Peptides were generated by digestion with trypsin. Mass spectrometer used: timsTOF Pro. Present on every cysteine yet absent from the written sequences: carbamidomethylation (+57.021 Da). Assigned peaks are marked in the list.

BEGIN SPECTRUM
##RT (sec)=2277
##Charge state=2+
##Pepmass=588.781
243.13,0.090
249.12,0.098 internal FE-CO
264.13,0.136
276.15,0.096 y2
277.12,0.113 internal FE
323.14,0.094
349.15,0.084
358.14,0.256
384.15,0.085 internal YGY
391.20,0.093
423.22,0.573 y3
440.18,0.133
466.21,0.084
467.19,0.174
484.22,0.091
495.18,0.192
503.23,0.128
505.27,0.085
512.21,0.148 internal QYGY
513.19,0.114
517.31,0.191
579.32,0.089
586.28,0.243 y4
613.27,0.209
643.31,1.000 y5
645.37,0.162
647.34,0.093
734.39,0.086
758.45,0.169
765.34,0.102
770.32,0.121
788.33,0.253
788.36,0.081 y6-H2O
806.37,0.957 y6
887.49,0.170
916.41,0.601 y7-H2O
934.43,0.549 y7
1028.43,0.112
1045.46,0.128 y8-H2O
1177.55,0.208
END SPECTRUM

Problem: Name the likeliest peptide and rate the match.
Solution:
1. LEQYGYFEK, near certain, 99%

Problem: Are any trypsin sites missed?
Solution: It has none.

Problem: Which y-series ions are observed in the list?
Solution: y2, y3, y4, y5, y6 and y7.